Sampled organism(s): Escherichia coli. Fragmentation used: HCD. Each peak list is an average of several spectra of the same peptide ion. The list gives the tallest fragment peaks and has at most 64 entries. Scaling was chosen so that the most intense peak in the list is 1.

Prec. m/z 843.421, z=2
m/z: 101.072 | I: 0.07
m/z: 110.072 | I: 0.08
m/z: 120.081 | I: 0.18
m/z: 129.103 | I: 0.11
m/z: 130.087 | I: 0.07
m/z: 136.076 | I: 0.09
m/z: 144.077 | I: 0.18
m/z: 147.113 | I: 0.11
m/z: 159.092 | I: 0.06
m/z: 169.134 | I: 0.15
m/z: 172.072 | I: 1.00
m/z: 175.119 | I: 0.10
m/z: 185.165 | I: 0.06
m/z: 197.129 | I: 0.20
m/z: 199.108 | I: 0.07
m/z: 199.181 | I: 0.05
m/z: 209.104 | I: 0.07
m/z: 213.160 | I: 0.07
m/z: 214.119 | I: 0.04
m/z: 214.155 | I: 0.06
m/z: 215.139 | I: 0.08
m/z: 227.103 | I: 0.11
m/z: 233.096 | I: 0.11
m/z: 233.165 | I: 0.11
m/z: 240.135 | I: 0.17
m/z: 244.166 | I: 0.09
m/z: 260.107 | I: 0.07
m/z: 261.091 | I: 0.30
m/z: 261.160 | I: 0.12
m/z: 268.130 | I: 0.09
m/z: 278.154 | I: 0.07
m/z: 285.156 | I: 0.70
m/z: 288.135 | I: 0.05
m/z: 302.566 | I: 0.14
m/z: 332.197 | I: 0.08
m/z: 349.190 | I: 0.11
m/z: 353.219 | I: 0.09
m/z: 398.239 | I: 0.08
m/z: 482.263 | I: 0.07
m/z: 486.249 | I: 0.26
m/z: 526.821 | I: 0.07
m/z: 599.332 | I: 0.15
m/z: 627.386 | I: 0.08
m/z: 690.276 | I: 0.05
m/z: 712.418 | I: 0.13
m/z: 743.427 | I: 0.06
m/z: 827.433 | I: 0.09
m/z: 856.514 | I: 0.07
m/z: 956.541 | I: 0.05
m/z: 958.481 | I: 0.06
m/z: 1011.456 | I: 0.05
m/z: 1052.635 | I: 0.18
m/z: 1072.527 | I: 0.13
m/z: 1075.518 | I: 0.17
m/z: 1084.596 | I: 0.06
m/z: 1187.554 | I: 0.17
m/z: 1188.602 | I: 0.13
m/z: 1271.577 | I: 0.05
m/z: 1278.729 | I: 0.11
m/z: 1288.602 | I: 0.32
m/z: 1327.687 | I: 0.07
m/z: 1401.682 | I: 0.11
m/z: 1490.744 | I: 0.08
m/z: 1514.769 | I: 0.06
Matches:
  [+43.0058]-QLLTDNMDILHAMK (confidence 99%)
PTMs: carbamylation on the N-terminus; Formula: C71H120N20O23S2; Theoretical neutral mass: 1684.8277 Da; Share of listed intensity explained: 55%; Protein: ATP-dependent zinc metalloprotease FtsH (ftsH, P0AAI3); Location: 562-575; Stretches of unproven order: M7-D8
Identified fragments: 101.072 Imm-Q, 110.072 Imm-H, 129.103 y(1)-H2O, 130.087 y(1)-NH3, 144.077 a(1), 147.113 y(1), 172.072 b(1), 197.129 LT-H2O internal, 209.104 HA internal, 215.139 LT internal, 268.130 b(2)-NH3, 278.154 y(2), 285.156 b(2), 349.190 y(3), 398.239 b(3), 482.263 b(4)-NH3, 486.249 y(4), 599.332 y(5), 712.418 y(6), 958.481 y(8), 1072.527 y(9), 1187.554 y(10), 1271.577 y(11)-NH3, 1288.602 y(11), 1401.682 y(12), 1514.769 y(13)